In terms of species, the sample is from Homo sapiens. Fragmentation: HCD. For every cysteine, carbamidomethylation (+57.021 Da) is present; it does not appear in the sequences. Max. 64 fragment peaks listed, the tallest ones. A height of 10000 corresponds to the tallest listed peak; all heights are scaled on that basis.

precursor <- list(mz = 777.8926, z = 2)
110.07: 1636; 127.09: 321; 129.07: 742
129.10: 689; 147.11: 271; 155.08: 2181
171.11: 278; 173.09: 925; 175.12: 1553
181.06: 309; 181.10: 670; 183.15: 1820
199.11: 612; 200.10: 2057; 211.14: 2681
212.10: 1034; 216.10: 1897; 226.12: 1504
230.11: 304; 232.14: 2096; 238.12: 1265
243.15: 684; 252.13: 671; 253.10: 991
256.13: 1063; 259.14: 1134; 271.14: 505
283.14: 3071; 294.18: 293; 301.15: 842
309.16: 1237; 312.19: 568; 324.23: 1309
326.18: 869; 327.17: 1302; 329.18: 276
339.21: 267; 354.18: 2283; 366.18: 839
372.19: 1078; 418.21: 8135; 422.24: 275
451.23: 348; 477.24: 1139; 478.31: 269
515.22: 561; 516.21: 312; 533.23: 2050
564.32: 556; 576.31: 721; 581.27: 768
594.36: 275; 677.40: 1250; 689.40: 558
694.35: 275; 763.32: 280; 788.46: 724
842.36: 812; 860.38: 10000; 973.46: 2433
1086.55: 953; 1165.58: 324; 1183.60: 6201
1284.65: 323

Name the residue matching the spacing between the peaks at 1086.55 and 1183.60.
They sit 97.05 apart, and that matches proline (P) (residue mass 97.05).

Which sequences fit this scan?
AGAATPLLPTEN[+0.9840]GEGR
ID confidence: firm, 99%

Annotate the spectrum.
b2 129.07
internal-AT-H2O 155.08
internal-TP-CO 171.11
internal-AT 173.09
y1 175.12
internal-TP-H2O 181.10
internal-PL-CO 183.15
internal-TP 199.11
b3 200.10
internal-PL 211.14
y2 232.14
a4 243.15
b4 271.14
internal-TPL-H2O 294.18
internal-GAAT 301.15
internal-TPL 312.19
internal-PLL 324.23
b5-H2O 354.18
b5 372.19
y4 418.21
b6-H2O 451.23
y5-H2O 515.22
y5-NH3 516.21
y5 533.23
b7-H2O 564.32
b8-H2O 677.40
y7 763.32
y8-H2O 842.36
y8 860.38
y9 973.46
y10 1086.55
y11-H2O 1165.58
y11 1183.60
y12 1284.65

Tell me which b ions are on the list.
b2, b3, b4 and b5.

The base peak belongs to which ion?
The peak at m/z 860.38 is assigned to y8, which represents the last 8 residues (PTENGEGR), charge 1+.

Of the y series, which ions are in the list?
y1, y2, y4, y5, y7, y8, y9, y10, y11 and y12.

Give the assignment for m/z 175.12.
The identity of the m/z 175.12 peak is y1: the last residue (R), charge 1+.